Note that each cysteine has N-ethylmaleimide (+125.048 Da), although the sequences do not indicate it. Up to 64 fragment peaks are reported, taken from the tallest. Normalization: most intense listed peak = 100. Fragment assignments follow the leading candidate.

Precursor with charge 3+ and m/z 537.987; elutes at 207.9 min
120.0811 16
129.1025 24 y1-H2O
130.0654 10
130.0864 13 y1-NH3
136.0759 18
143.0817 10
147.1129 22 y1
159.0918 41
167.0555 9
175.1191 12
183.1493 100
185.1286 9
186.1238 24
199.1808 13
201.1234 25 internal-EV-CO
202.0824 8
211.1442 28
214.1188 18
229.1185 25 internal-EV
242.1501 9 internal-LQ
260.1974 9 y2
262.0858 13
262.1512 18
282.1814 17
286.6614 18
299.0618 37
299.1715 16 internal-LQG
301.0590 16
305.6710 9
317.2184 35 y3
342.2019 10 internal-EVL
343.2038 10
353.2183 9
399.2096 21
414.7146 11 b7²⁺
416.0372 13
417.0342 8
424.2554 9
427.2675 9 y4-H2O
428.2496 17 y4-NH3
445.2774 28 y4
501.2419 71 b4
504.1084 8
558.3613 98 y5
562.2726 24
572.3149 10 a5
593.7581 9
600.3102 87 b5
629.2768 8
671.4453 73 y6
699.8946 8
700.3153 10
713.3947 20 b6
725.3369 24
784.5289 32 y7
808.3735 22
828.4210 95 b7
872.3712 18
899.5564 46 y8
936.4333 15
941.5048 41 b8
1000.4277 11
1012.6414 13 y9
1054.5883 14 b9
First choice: SRQEVLDLLLQGLK
Chance of being right: 99%
Mods: none
Formula: C71H126N20O22
Explained intensity: 56%
Backbone bonds with an ion: 10 of 13
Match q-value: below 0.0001
Protein: glutamine--fructose-6-phosphate transaminase (isomerizing) (Gfat2, Q9VAW3)
Location: 15-28
Neutral mass: 1610.939 Da

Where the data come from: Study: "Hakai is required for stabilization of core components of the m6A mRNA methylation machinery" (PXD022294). Sample: Drosophila melanogaster. Enzymatic digestion was performed using trypsin. Fragmentation: HCD; instrument: Q Exactive Plus.